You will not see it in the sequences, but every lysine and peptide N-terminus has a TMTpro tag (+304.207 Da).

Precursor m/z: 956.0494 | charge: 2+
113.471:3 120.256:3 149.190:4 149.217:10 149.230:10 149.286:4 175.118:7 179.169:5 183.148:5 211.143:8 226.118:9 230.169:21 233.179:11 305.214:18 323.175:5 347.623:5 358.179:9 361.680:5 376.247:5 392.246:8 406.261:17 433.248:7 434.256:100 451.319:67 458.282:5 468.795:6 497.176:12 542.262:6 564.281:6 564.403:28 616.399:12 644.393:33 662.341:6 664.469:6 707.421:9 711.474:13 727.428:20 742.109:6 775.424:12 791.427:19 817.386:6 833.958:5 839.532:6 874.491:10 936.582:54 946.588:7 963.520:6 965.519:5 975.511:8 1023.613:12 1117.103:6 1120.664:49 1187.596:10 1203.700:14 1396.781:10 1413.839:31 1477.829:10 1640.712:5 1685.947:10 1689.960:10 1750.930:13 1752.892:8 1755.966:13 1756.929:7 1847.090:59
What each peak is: 451.319 (y1 +K), 564.403 (y2 +I), 711.474 (y3 +F), 839.532 (y4 +Q), 936.582 (y5 +P), 468.795 (y5^2+), 1023.613 (y6 +S), 1120.664 (y7 +P), 1477.829 (y10 +PLM[Oxidation]), 434.256 (b1 +E), 644.393 (b3 +PL), 791.427 (b4 +M[Oxidation]), 975.511 (b6 +PS), 1203.700 (y8-CH4SO), 1413.839 (y10-CH4SO), 727.428 (b4-CH4SO), 1396.781 (b10-CH4SO), 406.261 (a1), 616.399 (a3), 183.148 (internal PL-CO), 211.143 (internal PL), 226.118 (internal PQ), 358.179 (internal PLM[Oxidation]), 542.262 (internal PLM[Oxidation]PS), 305.214 (tag ion)
Peptide call: EPLM[Oxidation]PSPQFIK
Certainty: 99%
Mods: oxidation on M4
Formula: C76[13C]14H145N15[15N]4O23S
Precursor mass error: +0.5 ppm
Bond coverage: 9 of 10
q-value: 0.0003
Precursor neutral mass: 1910.084 Da
Residues whose order the peaks leave open: P2-L3

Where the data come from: Biological source: Mus musculus. Digested with trypsin. The instrument used was Orbitrap Fusion Lumos.